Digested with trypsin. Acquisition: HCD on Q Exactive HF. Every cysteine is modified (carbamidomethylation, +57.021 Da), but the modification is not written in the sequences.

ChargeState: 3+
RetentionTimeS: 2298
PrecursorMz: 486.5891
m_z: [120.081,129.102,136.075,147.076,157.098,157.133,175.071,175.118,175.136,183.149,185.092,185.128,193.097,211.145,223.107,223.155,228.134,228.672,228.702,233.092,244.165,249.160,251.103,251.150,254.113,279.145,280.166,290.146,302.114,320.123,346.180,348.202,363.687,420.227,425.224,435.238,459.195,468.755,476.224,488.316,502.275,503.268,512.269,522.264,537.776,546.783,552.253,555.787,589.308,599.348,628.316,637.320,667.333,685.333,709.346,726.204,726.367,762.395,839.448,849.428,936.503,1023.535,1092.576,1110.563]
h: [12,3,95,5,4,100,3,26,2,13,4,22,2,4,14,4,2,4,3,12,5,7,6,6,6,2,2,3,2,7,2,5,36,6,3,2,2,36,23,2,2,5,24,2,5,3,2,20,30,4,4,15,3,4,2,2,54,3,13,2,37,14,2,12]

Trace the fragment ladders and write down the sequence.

Precursor at m/z 486.5891 and 3+, hence neutral mass 1456.745 Da.

Take water plus a proton (19.018) as the start and read the y series from the C-terminus:
y1 175.118: +156.100 = R
y2 290.146: +115.028 = D
y3 476.224: +186.078 = W
y4 589.308: +113.084 = L/I
y5 726.367: +137.059 = H
y6 839.448: +113.081 = L/I
y7 936.503: +97.055 = P
y8 1023.535: +87.032 = S
y9 1110.563: +87.028 = S
Spacing between the final y ion and MH+: 347.19 = a stretch that the mass alone does not identify

The steps fix [gap 347.19]SSPLHLWDR, where a mass stands for residues that they leave open. L = Leu or Ile.

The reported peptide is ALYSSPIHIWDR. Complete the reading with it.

347.19 Da is ALY, whose residues add up to 347.185.
The peptide's calculated mass is 1456.746 Da.

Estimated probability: 99%
Annotation:
m/z 175.118: y1
m/z 290.146: y2
m/z 476.224: y3
m/z 589.308: y4
m/z 726.367: y5
m/z 363.687: y5++
m/z 839.448: y6
m/z 420.227: y6++
m/z 936.503: y7
m/z 468.755: y7++
m/z 1023.535: y8
m/z 512.269: y8++
m/z 1110.563: y9
m/z 555.787: y9++
m/z 637.320: y10++
m/z 185.128: b2
m/z 459.195: y3-NH3
m/z 709.346: y5-NH3
m/z 503.268: y8-H2O++
m/z 546.783: y9-H2O++
m/z 628.316: y10-H2O++
m/z 157.133: a2
m/z 147.076: int SS-CO
m/z 157.098: int SP-CO
m/z 175.071: int SS
m/z 183.149: int PI-CO
m/z 185.092: int SP
m/z 211.145: int PI
m/z 223.107: int YS-CO
m/z 223.155: int IH-CO
m/z 233.092: int YS-H2O
m/z 251.103: int YS
m/z 251.150: int IH
m/z 302.114: int WD
m/z 348.202: int PIH
m/z 552.253: int HIWD
m/z 762.395: int PIHIWD
m/z 136.075: immonium Y